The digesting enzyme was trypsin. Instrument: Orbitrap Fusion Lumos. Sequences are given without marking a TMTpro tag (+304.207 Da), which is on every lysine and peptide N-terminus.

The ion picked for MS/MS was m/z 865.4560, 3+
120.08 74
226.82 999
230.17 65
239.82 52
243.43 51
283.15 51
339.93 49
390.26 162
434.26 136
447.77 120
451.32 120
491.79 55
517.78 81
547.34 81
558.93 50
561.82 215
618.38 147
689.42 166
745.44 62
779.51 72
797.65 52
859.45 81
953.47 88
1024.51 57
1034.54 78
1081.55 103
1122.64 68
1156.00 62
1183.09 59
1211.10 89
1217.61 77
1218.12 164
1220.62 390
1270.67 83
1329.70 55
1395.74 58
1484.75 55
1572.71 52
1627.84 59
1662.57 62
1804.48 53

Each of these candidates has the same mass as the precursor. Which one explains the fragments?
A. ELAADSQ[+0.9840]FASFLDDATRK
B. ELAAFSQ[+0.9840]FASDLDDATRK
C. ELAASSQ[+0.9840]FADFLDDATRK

Select B (ELAAFSQ[+0.9840]FASDLDDATRK).

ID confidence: strong
Marked peaks:
  120.08 imm. F
  390.26 y4 2+
  434.26 b1
  447.77 y5 2+
  451.32 y1
  547.34 b2
  561.82 y7 2+
  618.38 b3
  689.42 b4
  779.51 y4
  859.45 p-H2O 3+
  953.47 y14 2+
  1024.51 y16 2+
  1034.54 b7-H2O
  1122.64 y7
  1270.67 b9
  1395.74 y10